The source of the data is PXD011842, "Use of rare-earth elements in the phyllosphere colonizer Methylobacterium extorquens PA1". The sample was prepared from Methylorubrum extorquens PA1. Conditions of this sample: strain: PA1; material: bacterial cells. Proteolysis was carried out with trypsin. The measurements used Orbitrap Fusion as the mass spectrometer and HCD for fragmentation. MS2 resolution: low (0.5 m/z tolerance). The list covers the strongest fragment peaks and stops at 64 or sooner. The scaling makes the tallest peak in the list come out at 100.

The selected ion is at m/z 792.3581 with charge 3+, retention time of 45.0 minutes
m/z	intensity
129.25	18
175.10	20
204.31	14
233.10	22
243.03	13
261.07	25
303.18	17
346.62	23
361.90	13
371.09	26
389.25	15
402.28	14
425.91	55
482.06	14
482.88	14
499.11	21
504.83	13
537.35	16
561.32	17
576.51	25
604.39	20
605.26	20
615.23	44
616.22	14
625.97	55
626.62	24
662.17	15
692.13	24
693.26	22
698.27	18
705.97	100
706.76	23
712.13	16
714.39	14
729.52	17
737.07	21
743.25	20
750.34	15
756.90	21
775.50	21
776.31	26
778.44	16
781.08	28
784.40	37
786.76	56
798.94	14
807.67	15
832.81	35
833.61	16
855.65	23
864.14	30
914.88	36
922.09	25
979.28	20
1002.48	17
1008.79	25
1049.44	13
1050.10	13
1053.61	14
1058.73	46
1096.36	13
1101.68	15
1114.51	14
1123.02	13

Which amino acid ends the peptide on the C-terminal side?
That is arginine (R).

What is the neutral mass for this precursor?
2374.052 Da, obtained as 3 × (m/z − 1.00728).

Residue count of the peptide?
Residue count: 20.

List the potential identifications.
METGDDLTFDERDSAPYTRR 99%

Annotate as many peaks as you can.
* 175.10 = y1
* 233.10 = a2
* 243.03 = b2-H2O
* 261.07 = b2
* 425.91 = y7(2+)
* 561.32 = y9(2+)
* 576.51 = y14(3+)
* 625.97 = y10(2+)
* 705.97 = b12(2+) or y18(3+)
* 756.90 = y12(2+)
* 786.76 = precursor-H2O(3+)
* 807.67 = y13(2+)
* 864.14 = y14(2+)
* 979.28 = y16(2+)

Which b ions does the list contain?
b2.

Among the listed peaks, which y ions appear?
y1, y7, y9, y10, y12, y13, y14 and y16.

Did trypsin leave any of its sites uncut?
The number of missed sites is 2: after R12 and R19.